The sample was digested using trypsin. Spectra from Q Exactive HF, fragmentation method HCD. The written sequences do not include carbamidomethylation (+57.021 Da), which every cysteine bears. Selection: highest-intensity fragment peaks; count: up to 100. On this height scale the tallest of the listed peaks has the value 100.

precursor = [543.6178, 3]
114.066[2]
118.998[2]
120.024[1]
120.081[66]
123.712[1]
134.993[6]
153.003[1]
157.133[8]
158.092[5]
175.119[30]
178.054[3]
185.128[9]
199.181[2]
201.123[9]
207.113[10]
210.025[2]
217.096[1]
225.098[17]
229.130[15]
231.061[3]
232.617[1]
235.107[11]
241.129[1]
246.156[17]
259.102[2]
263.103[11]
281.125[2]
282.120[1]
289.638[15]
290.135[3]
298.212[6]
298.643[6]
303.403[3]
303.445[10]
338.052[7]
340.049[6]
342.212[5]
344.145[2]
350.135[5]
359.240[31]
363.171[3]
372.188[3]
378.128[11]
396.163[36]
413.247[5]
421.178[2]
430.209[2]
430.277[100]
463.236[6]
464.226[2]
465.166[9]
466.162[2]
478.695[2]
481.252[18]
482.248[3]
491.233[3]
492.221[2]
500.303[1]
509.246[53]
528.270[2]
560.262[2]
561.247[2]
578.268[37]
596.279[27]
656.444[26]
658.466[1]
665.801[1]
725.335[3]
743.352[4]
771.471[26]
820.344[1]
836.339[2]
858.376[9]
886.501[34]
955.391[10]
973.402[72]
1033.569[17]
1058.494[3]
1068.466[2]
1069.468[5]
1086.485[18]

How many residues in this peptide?
Residues: 15.

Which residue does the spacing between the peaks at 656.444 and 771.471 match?
The spacing comes out at 115.027. That corresponds to aspartate (D), residue mass 115.027.

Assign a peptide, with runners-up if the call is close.
* HSGNISFDDILAIAR (high, 99%)

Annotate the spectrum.
  120.081 Imm-F
  157.133 int LA-CO
  158.092 y1-NH3
  175.119 y1
  185.128 int LA
  201.123 int IS
  207.113 int SF-CO
  217.096 int SF-H2O
  225.098 b2
  229.130 y2-NH3
  231.061 int DD
  235.107 int SF
  246.156 y2
  259.102 int SGN
  263.103 int FD
  282.120 b3
  289.638 b6-H2O 2+
  298.212 int ILA
  298.643 b6 2+
  342.212 y3-NH3
  344.145 int DDI
  350.135 int SFD
  359.240 y3
  363.171 b7-H2O 2+
  372.188 int SGNI
  378.128 int FDD
  396.163 b4
  413.247 y4-NH3
  421.178 b8-NH3 2+
  430.277 y4
  478.695 b9-NH3 2+
  481.252 a5
  491.233 b5-H2O
  492.221 b5-NH3
  509.246 b5
  578.268 b6-H2O
  596.279 b6
  656.444 y6
  725.335 b7-H2O
  743.352 b7
  771.471 y7
  858.376 b8
  886.501 y8
  955.391 b9-H2O
  973.402 b9
  1033.569 y9
  1058.494 a10
  1068.466 b10-H2O
  1069.468 b10-NH3
  1086.485 b10

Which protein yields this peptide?
Large ribosomal subunit protein uL11 (Dvir\GJ20445, B4LP07), residues 100 to 114.

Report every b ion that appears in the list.
b2, b3, b4, b5, b6, b7, b8, b9 and b10.

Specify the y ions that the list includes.
y1, y2, y3, y4, y6, y7, y8 and y9.